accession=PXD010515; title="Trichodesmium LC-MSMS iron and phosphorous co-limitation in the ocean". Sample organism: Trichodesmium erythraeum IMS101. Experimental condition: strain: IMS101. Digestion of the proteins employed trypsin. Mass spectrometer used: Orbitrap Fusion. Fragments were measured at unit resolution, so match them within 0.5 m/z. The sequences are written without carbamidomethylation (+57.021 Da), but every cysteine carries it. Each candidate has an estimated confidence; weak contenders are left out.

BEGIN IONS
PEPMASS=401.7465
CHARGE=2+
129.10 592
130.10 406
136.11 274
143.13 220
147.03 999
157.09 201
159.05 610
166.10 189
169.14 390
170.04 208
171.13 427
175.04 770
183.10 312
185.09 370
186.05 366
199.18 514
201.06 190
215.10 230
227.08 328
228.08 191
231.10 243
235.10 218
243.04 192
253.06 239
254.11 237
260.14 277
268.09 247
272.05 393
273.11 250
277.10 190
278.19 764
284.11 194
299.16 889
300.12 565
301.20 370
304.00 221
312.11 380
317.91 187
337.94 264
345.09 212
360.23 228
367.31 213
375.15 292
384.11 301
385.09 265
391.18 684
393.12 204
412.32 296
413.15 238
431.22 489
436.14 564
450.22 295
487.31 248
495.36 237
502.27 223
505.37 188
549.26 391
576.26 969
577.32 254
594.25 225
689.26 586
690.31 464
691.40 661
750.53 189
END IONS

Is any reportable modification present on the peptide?
Nope.

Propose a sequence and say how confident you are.
ILGQLMK
Estimated confidence: secure, 99%
Other candidates: none found

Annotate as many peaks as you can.
y(1): 147.03
a(2): 199.18
b(2): 227.08
y(4)^2+ or y(2)-H2O: 260.14
y(2): 278.19
b(3): 284.11
y(3): 391.18
b(4): 412.32
y(5): 576.26
y(5) iso1: 577.32
y(6): 689.26

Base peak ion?
m/z 147.03 is identified as y(1), representing the last residue (K), charge 1+.

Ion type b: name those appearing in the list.
b2, b3 and b4.